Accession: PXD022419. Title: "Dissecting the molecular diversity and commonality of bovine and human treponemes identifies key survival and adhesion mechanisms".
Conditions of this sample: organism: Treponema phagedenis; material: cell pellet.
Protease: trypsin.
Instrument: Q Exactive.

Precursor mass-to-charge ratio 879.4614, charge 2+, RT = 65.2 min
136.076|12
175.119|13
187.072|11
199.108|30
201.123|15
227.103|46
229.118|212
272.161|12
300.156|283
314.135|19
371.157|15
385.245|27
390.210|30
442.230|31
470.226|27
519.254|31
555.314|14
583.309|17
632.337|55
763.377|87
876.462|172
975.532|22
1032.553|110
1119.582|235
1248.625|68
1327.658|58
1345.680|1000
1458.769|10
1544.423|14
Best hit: IDALPESGVLMLENTR (99%)
Mods: none
Chemical formula: C75H128N20O26S
Theoretical neutral mass: 1756.9029 Da
Mass error: +3.0 ppm
Explained intensity: 96%
Bonds covered: 13 of 15
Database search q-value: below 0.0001
From protein: Phosphoglycerate kinase (pgk, A0A0B7GTT2)
Residues: 121-136
Peak annotations: y12 at 1345.68, b3 at 300.16, y10 at 1119.58, b2 at 229.12, y7 at 876.46, y9 at 1032.55, y6 at 763.38, y11 at 1248.63, y12-H2O at 1327.66, y5 at 632.34, internal PE at 227.10, y4 at 519.25, internal PE-CO at 199.11, y3 at 390.21, internal PESGV at 470.23, y8 at 975.53, internal PES at 314.14, internal PESGVL at 583.31, internal PESG at 371.16, a2 at 201.12, y1 at 175.12, a3 at 272.16, internal DA at 187.07, y13 at 1458.77